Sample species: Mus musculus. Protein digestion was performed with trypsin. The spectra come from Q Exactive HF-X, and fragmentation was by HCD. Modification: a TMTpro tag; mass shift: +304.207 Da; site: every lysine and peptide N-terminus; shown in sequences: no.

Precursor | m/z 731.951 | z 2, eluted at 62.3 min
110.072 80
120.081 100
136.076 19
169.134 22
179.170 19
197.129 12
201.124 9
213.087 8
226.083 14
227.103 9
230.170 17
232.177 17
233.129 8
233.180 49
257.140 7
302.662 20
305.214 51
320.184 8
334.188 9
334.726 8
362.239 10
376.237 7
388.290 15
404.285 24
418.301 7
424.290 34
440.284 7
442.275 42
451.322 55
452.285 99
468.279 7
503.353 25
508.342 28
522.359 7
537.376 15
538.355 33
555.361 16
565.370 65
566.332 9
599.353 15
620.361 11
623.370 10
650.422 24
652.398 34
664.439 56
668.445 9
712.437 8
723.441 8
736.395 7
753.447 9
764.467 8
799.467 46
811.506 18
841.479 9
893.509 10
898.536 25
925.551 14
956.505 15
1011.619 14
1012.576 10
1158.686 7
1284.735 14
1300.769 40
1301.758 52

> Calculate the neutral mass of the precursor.
Evaluating 2 × (m/z − 1.00728) gives 1461.887 Da.

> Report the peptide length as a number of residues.
Length: 7 residues.

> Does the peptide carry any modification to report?
Negative.

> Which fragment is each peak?
ion	m/z
y1 +K	451.322
y2 +S	538.355
y3 +N	652.398
y4 +F	799.467
y5 +V	898.536
y6 +I	1011.619
b1 +F	452.285
b2 +I	565.370
b3 +V	664.439
b4 +F	811.506
b5 +N	925.551
b6 +S	1012.576
a1	424.290
a2	537.376
prec-17^2+	723.441
imm F	120.081
tag ion	305.214

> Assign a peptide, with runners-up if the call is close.
FIVFNSK 98%

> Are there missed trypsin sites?
No missed cleavages.

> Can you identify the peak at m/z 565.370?
m/z: 565.370 | Ion: b2 | Description: the first 2 residues (FI), charge 1+

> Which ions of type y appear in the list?
y1, y2, y3, y4, y5 and y6.

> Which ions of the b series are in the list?
b1, b2, b3, b4, b5 and b6.